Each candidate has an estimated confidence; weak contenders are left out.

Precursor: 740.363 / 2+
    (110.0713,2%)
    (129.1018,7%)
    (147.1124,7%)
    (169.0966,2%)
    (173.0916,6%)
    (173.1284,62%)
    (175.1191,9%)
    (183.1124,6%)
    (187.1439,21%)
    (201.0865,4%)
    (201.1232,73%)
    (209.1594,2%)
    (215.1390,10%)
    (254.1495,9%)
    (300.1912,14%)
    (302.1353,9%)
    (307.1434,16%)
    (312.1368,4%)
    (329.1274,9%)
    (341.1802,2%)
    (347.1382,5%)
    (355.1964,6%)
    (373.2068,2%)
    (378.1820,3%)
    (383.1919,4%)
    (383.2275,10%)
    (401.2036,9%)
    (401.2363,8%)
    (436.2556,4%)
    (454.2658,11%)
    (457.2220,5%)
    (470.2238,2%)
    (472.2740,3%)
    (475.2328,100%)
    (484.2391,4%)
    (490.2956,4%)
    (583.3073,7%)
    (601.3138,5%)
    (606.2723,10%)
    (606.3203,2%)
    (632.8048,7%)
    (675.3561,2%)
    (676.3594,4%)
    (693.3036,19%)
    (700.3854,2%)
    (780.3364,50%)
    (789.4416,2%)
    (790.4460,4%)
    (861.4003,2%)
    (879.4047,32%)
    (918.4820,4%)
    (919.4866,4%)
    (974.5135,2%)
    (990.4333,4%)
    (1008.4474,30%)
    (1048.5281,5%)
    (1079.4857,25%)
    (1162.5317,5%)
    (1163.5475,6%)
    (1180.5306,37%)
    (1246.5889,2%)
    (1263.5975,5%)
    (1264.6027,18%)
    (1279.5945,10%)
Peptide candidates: {"SIVTAEVSSMPAC[+57.0215]K": "99%"}
Chemical formula: C61H106N16O22S2
Monoisotopic mass: 1478.7109 Da
Species: Homo sapiens
Observed mass: 1478.711 Da
Identified fragments: 129.1018 = y1-H2O, 147.1124 = y1, 169.0966 = internal-PA, 173.0916 = internal-TA, 173.1284 = a2, 183.1124 = b2-H2O, 201.0865 = internal-AE, 201.1232 = b2, 300.1912 = b3, 302.1353 = internal-TAE, 307.1434 = y2, 329.1274 = internal-PAC[+57.0215], 378.1820 = y3, 383.2275 = b4-H2O, 401.2036 = internal-VTAE, 401.2363 = b4, 454.2658 = b5-H2O, 457.2220 = y4-H2O, 472.2740 = b5, 475.2328 = y4, 583.3073 = b6-H2O, 601.3138 = b6, 606.2723 = y5, 693.3036 = y6, 700.3854 = b7, 780.3364 = y7, 861.4003 = y8-H2O, 879.4047 = y8, 990.4333 = y9-H2O, 1008.4474 = y9, 1079.4857 = y10, 1180.5306 = y11, 1279.5945 = y12

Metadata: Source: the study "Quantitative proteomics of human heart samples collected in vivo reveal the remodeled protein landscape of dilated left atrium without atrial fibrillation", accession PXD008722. The sample derives from Homo sapiens. Sample details: material: right atrium biopsy; clinical group: mitral valve regurgitation; fraction: 7. The digest was prepared with trypsin. The spectra come from Q Exactive, and fragmentation was by HCD.